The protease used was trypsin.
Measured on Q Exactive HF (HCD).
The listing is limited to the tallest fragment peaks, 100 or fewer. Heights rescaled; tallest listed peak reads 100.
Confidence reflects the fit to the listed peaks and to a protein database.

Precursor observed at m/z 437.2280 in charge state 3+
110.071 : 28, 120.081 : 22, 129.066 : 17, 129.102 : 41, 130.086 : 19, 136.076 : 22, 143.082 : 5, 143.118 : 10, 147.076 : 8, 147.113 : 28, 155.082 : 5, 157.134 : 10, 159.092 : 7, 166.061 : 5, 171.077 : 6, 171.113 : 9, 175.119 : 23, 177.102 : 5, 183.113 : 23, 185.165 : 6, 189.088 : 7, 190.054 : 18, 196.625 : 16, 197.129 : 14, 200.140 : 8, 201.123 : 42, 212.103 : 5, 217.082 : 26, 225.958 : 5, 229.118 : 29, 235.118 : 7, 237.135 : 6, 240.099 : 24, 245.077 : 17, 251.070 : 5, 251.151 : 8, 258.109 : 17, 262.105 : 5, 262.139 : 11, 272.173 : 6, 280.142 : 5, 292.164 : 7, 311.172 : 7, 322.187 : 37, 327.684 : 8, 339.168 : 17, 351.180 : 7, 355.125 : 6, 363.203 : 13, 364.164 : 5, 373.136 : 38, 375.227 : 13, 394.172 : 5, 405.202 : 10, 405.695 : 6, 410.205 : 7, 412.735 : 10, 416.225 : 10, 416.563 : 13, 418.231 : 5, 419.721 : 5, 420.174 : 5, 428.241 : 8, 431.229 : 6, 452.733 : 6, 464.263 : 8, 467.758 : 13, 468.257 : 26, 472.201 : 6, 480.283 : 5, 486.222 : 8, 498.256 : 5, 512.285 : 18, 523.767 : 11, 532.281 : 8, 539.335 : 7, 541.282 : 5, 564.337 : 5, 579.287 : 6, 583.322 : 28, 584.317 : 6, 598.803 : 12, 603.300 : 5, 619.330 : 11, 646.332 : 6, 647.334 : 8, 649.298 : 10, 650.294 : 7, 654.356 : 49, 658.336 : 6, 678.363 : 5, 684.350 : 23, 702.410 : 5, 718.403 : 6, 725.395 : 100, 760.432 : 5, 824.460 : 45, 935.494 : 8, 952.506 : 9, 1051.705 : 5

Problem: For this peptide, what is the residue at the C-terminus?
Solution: Lysine (K)

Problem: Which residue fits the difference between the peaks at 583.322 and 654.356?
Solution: They sit 71.034 apart, and that matches alanine (A) (residue mass 71.037).

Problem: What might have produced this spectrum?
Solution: LDEQVAAAHLDK, firm

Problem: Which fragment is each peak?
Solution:
- 147.113: y1
- 262.139: y2
- 375.227: y3
- 512.285: y4
- 583.322: y5
- 292.164: y5++
- 654.356: y6
- 327.684: y6++
- 725.395: y7
- 363.203: y7++
- 824.460: y8
- 412.735: y8++
- 952.506: y9
- 541.282: y10++
- 598.803: y11++
- 229.118: b2
- 486.222: b4
- 129.102: y1-H2O
- 130.086: y1-NH3
- 935.494: y9-NH3
- 467.758: y9-H2O++
- 468.257: y9-NH3++
- 532.281: y10-H2O++
- 201.123: a2
- 431.229: precursor-H2O+++
- 143.082: internal-AA
- 143.118: internal-VA-CO
- 171.113: internal-VA
- 217.082: internal-DE-CO
- 240.099: internal-EQ-H2O
- 245.077: internal-DE
- 251.151: internal-HL
- 258.109: internal-EQ
- 280.142: internal-AAH
- 322.187: internal-AHL
- 351.180: internal-AAAH
- 355.125: internal-DEQ-H2O
- 373.136: internal-DEQ
- 110.071: imm(H)

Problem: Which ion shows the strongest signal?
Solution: The m/z 725.395 peak is y7, meaning the last 7 residues (AAAHLDK), charge 1+.

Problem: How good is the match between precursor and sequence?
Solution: The calculated m/z equals 437.2297; accordingly, the error equals -4.0 ppm.